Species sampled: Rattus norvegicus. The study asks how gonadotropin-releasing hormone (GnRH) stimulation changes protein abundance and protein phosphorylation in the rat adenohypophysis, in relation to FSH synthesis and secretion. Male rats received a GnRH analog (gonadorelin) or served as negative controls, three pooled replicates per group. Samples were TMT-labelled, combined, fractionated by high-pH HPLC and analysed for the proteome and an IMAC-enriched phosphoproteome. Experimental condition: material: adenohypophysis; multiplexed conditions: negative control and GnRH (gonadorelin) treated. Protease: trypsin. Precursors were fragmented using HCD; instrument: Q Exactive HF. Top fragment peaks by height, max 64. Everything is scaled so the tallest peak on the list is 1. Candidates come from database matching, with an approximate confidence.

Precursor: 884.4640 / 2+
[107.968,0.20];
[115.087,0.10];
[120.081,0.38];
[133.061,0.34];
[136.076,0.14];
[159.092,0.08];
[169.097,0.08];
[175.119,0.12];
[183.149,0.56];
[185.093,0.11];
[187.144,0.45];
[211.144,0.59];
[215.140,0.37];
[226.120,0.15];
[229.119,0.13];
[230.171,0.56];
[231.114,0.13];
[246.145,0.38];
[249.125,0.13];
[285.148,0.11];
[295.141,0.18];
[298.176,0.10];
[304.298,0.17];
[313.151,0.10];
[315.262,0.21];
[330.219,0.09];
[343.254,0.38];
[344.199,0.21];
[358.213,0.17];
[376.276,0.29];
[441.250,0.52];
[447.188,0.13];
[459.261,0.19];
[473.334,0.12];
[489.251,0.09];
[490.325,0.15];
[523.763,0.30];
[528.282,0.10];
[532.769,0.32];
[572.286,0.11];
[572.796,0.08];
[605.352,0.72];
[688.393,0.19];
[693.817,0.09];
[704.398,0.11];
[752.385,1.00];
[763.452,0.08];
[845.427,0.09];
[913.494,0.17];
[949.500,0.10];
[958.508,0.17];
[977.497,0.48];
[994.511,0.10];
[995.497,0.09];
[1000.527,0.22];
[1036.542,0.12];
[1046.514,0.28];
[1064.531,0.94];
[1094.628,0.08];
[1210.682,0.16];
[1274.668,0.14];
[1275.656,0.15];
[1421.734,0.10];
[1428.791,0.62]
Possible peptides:
* (tmt)-FLDM(ox)PQSPLFTLN 0.98
Modified residues: a TMT 6/10/11-plex tag on the N-terminus and oxidation on M4
Elemental formula: C79[13C]4H127N16[15N]O23S
Monoisotopic mass: 1766.9116 Da
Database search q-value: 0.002
Measured neutral mass: 1766.913 Da
Residues whose order the peaks leave open: F1-L2, P5-Q6, P8-L9
Explained peaks: 120.081: F immonium; 133.061: y1; 229.119: y2-NH3; 230.171: intact tag; 246.145: y2; 295.141: internal PQS-H2O; 298.176: internal SPL; 313.151: internal PQS; 358.213: internal PLF; 459.261: internal PLFT; 490.325: b2; 605.352: b3; 688.393: b4-CH4SO; 704.398: y6; 752.385: b4; 913.494: b6-CH4SO; 949.500: a6; 977.497: b6; 1000.527: b7-CH4SO; 1036.542: a7; 1046.514: b7-H2O; 1064.531: b7; 1274.668: b9; 1421.734: b10